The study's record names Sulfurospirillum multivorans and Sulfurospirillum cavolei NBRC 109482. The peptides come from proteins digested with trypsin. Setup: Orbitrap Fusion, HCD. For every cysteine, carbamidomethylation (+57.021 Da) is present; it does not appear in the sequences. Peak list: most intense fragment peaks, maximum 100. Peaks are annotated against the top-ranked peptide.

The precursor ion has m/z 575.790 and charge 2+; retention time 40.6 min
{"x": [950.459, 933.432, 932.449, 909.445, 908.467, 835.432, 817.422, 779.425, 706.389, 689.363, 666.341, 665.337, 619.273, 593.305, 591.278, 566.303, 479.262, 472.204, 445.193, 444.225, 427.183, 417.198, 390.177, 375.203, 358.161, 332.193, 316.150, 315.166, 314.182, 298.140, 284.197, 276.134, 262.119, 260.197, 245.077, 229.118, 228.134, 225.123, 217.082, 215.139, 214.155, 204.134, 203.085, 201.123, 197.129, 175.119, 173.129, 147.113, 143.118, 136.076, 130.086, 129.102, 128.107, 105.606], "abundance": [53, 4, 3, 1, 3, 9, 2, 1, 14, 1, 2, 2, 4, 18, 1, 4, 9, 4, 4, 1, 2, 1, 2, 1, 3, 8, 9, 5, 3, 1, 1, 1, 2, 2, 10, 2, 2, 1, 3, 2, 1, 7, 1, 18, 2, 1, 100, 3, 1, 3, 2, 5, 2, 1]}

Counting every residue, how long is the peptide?
Residues: 10.

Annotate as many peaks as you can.
y1-H2O = 129.10, y1-NH3 = 130.09, y1 = 147.11, a2 = 173.13, b2 = 201.12, y2 = 204.13, internal-DE-CO = 217.08, internal-IN = 228.13, internal-ID = 229.12, internal-DE = 245.08, internal-NF = 262.12, internal-FQ = 276.13, b3-H2O = 298.14, y3-H2O = 314.18, y3-NH3 = 315.17, b3 = 316.15, y3 = 332.19, internal-IDE = 358.16, internal-INF = 375.20, internal-NFQ = 390.18, a4 = 417.20, b4-H2O = 427.18, b4 = 445.19, internal-DEIN = 472.20, y4 = 479.26, y5 = 593.31, y6-NH3 = 689.36, y6 = 706.39, y7-H2O = 817.42, y7 = 835.43, y8-H2O = 932.45, y8-NH3 = 933.43, y8 = 950.46

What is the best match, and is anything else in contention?
SIDEINFQGK (secure)

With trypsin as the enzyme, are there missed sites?
No, none.

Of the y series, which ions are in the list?
y1, y2, y3, y4, y5, y6, y7 and y8.